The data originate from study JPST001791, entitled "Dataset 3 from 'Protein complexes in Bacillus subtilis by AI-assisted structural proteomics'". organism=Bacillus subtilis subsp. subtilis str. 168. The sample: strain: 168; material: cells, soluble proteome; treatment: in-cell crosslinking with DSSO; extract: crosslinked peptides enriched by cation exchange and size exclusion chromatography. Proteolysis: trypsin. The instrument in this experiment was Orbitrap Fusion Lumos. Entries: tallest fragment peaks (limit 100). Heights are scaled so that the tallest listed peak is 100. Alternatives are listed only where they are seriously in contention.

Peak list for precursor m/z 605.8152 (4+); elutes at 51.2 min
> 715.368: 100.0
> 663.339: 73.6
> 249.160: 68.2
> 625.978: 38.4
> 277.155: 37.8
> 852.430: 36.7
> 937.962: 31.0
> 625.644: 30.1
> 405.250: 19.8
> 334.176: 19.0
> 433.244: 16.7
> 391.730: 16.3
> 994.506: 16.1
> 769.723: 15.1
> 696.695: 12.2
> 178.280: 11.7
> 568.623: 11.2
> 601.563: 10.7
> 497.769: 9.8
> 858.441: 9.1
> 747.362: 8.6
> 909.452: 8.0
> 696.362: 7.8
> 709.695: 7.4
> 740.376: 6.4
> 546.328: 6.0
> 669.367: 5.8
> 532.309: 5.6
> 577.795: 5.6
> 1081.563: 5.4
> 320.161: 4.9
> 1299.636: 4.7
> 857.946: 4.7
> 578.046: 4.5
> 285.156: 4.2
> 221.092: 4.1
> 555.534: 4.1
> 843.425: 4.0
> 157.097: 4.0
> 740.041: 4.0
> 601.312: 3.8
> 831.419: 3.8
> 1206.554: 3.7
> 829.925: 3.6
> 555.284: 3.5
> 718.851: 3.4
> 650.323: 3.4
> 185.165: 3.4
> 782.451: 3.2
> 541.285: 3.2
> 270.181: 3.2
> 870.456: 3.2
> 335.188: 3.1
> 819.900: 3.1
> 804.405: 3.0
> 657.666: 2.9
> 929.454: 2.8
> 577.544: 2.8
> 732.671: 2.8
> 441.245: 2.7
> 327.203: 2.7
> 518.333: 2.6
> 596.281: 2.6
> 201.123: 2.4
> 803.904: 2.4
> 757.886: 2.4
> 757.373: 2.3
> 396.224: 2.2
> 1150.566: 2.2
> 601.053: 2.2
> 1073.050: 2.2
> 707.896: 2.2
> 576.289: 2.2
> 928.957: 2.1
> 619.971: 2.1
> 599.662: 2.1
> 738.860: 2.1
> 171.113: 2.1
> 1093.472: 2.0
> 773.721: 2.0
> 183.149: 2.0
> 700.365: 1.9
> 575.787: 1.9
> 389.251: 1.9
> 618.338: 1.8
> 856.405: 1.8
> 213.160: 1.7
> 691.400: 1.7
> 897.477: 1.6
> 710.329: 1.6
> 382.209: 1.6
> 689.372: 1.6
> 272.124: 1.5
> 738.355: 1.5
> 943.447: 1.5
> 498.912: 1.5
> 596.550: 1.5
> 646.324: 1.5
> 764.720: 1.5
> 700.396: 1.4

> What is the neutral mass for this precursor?
A neutral mass of 2419.232 Da follows from (m/z − 1.00728) × 4.

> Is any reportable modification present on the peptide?
No, nothing to report.

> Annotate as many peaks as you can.
532.309,y5
669.367,y6 +H
335.188,y6^2+
782.451,y7 +I
391.730,y7^2+
897.477,y8 +D
497.769,y9^2+ +P
1081.563,y10 +S
541.285,y10^2+
1299.636,y12 +SM
650.323,y12^2+
718.851,y13^2+ +H
747.362,y14^2+ +G
803.904,y15^2+ +I
852.430,y16^2+ +P
568.623,y16^3+
909.452,y17^2+ +N
937.962,y18^2+ +G
625.644,y18^3+
994.506,y19^2+ +I
663.339,y19^3+
696.362,y20^3+ +V
715.368,y21^3+ +G
769.723,y22^3+ +Y
577.544,y22^4+
277.155,b2 +LY
334.176,b3 +G
433.244,b4 +V
546.328,b5 +I
819.900,b16^2+
201.123,y4-NH3^2+
738.355,y14-H2O^2+
843.425,y16-H2O^2+
928.957,y18-H2O^2+
929.454,y18-NH3^2+
700.365,b7-NH3
249.160,a2
405.250,a4
518.333,a5
601.312,prec-H2O^4+
601.563,prec-NH3^4+
157.097,internal GV
171.113,internal IG
185.165,internal VI-CO
213.160,internal VI
221.092,internal YG
270.181,internal GVI
285.156,internal IGN
320.161,internal YGV
327.203,internal GVIG
382.209,internal IGNP
577.795,y22^4+ iso1
578.046,y22^4+ iso2
625.978,y18^3+ iso1
696.695,y20^3+ iso1
738.860,y14-H2O^2+ iso1
804.405,y15^2+ iso1

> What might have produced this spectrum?
LYGVIGNPIGHSMSPDIHNASLK
Estimated probability: 99%